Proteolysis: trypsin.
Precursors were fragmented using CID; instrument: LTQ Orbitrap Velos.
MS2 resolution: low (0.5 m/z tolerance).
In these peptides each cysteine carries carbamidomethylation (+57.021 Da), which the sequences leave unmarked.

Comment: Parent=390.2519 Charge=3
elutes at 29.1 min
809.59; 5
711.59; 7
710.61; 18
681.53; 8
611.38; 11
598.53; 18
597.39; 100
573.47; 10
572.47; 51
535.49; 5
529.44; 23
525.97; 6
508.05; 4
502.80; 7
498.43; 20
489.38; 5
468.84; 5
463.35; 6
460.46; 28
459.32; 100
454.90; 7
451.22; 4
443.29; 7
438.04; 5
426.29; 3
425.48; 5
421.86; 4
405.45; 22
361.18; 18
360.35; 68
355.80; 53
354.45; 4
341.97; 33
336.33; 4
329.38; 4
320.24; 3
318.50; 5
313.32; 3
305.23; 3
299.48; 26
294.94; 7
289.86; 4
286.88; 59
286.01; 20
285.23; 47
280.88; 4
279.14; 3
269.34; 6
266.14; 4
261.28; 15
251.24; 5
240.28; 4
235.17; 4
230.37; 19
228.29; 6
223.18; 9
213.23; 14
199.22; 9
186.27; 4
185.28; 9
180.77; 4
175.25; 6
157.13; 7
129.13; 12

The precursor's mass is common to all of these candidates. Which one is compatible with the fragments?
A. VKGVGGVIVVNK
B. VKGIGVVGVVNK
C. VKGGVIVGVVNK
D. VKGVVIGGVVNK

VKGVGGVIVVNK, candidate A.

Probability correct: 0.99
Labelled peaks: 129.13: y1-H2O, 228.29: b2, 230.37: y4++, 261.28: y2, 285.23: b3, 286.88: y5++, 299.48: b7++, 336.33: y6++, 355.80: b8++, 360.35: y3, 361.18: y3 isotope, 405.45: b9++, 454.90: b10++, 459.32: y4, 460.46: y4 isotope, 498.43: b6, 535.49: y11++, 572.47: y5, 573.47: y5 isotope, 597.39: b7, 598.53: b7 isotope, 710.61: b8, 809.59: b9